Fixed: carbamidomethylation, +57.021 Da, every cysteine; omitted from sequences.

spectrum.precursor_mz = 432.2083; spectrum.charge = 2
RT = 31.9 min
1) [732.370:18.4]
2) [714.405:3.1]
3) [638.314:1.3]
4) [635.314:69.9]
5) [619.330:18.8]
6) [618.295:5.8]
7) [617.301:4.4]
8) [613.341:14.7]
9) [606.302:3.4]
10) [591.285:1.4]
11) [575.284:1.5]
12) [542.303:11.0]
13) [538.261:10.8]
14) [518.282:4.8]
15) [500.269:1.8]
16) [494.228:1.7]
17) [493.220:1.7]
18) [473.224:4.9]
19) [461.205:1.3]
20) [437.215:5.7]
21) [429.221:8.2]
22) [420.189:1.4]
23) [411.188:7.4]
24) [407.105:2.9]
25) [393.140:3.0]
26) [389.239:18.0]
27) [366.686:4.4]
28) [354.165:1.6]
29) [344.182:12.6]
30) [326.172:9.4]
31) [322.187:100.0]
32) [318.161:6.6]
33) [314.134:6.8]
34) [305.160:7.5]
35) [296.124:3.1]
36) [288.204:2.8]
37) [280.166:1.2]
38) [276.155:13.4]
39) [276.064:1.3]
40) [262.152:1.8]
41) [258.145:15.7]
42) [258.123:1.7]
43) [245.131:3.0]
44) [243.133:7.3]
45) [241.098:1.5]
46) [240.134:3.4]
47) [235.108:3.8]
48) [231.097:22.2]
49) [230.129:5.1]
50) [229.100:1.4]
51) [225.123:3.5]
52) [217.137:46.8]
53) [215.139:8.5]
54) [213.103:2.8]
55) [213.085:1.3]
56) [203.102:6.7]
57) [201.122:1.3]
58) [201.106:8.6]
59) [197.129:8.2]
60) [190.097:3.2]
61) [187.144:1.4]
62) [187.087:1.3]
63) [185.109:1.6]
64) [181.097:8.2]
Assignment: MPPTDFR - 99%
Modified residues: none; Formula: C38H58N10O11S; Precursor mass error: +1.5 ppm; Cleavages seen: 5 of 6; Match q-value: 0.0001; Protein match: Uncharacterized protein (LMXM_34_4690, E9B6Z8); Protein positions: 127-133; Organism: Leishmania mexicana; Observed mass: 862.402 Da
Identified fragments:
322.187	y2
437.215	y3
538.261	y4
635.314	y5
318.161	y5++
732.370	y6
366.686	y6++
229.100	b2
305.160	y2-NH3
420.189	y3-NH3
617.301	y5-H2O
201.106	a2
296.124	int PTD-H2O
314.134	int PTD
411.188	int PPTD
461.205	int PTDF

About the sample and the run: The analysed material came from Leishmania mexicana MHOM/GT/2001/U1103. Protease: trypsin. The mass spectrometer used was Q Exactive, with HCD as the fragmentation method.